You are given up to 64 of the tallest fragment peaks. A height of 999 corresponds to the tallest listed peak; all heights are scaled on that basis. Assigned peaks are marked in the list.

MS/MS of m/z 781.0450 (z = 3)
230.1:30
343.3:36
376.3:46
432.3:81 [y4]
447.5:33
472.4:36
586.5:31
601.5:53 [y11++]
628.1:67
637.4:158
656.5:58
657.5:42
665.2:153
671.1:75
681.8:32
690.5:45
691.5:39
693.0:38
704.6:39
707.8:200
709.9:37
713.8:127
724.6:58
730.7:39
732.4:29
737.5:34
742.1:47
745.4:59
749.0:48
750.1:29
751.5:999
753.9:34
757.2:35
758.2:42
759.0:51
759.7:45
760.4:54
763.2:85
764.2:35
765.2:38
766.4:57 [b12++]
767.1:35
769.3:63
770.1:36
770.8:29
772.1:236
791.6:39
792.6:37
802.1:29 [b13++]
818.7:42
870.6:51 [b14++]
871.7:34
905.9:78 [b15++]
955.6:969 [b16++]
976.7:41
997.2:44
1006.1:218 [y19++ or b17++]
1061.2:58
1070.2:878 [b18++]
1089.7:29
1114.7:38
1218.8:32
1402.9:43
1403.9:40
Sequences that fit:
* [+229.1629]-TVYGGGC[+57.0215]SEM[+15.9949]LMAHAVTQLA, 60%
* [+229.1629]-TVYGGGC[+57.0215]SEMLM[+15.9949]AHAVTQLA, 15%
* another sequence or form, 25%
The doubt is over which residue is modified.
Precursor neutral mass: 2340.113 Da

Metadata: Derived from Homo sapiens. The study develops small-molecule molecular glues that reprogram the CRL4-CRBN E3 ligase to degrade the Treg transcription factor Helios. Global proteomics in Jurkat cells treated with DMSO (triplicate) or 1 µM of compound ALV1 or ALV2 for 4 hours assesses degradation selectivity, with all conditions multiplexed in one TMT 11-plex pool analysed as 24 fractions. Experimental condition: run type: fraction series; strain: Jurkat; material: cells; health: T-cell acute lymphoblastic leukemia cell line; time: 4 hours; tmt channels: vehicle (DMSO) x3, ALV1 1 µM, ALV2 1 µM; fraction: 17. Peptides were generated by digestion with trypsin. MS2 spectra: CID, acquired on Orbitrap Fusion Lumos. Low-resolution MS/MS; allow 0.5 m/z on fragment masses.